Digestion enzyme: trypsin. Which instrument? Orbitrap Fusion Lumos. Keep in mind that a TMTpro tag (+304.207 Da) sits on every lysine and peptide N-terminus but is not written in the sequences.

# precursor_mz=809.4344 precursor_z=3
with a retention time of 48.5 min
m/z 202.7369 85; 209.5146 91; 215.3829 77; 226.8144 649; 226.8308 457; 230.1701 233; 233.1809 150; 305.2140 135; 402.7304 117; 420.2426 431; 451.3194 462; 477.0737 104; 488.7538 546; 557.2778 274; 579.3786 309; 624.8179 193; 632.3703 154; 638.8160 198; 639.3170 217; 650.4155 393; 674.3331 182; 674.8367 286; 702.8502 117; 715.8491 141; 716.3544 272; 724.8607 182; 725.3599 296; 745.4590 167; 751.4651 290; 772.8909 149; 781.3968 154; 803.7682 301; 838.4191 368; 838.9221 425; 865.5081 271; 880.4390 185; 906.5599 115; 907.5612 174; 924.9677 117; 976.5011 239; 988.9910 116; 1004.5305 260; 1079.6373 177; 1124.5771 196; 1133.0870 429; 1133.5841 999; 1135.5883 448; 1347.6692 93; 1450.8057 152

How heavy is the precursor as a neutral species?
Using (m/z − 1.00728) × 3, the mass is 2425.281 Da.

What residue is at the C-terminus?
Lysine, i.e. K.

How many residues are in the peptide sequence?
16 residues in total.

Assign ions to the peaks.
cleaved tag: 305.2140
b4(2+): 402.7304
b1: 420.2426
y1: 451.3194
b6(2+): 488.7538
b7(2+): 557.2778
y2: 579.3786
b8(2+): 638.8160
b8(2+) M+1: 639.3170
y3: 650.4155
b9(2+): 674.3331
b9(2+) M+1: 674.8367
b10-H2O(2+): 715.8491
b10-NH3(2+): 716.3544
b10(2+): 724.8607
b10(2+) M+1: 725.3599
y4: 751.4651
b11-NH3(2+): 772.8909
b11(2+): 781.3968
parent-NH3(3+): 803.7682
b12(2+): 838.4191
b12(2+) M+1: 838.9221
y5: 865.5081
b13-NH3(2+): 880.4390
b6: 976.5011
y7: 1079.6373
b9: 1347.6692
y10: 1450.8057

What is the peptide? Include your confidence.
DLRDGDHYATLNTAQK [99%]

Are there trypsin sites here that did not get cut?
1 found, after R3.

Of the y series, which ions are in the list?
y1, y2, y3, y4, y5, y7 and y10.

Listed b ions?
b1, b4, b6, b7, b8, b9, b10, b11 and b12.

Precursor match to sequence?
We calculate m/z 809.4355, so the error is -1.4 ppm.